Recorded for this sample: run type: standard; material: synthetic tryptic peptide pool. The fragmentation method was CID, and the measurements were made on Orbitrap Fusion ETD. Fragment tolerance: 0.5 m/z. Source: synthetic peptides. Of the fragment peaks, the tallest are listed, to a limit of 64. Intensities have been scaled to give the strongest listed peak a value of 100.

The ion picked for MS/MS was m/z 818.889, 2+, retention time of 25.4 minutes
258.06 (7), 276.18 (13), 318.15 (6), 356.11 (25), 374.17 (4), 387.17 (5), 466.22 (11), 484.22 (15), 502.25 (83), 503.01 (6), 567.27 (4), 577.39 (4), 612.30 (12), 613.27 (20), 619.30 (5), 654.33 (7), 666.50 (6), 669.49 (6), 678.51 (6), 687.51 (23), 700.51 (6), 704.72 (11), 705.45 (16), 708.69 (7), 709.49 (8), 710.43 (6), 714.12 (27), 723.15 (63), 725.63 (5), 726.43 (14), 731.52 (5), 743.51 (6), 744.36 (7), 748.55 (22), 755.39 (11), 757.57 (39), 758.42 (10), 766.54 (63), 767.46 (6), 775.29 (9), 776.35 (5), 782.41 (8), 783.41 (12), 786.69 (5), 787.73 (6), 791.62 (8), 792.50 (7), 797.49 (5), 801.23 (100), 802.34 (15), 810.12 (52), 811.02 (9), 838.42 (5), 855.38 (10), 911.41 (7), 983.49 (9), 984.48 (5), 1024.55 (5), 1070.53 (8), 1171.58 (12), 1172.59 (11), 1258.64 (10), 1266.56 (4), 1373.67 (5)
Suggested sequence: GEIANQLEKSTSDASS, 99%
PTMs: none
Elemental formula: C65H109N19O30
Bond coverage: 12 of 15
Observed mass: 1635.763 Da
Termini: one end was not made by the enzyme
Stretches of unproven order: G1-I3, N5-Q6
Matched peaks: 723.15: b14 2+; 766.54: b15 2+; 810.12: prec-H2O 2+; 757.57: b15-H2O 2+; 687.51: b13 2+; 613.27: b6; 726.43: b7; 1171.58: b11; 1172.59: b11 isotope; 466.22: y5; 855.38: b8; 1258.64: b12; 983.49: b9; 1070.53: b10; 782.41: y8; 911.41: y9; 654.33: y7; 669.49: y13 2+; 1024.55: y10; 1373.67: b13; 838.42: b8-NH3; 984.48: b9 isotope; 1266.56: y12; 567.27: y6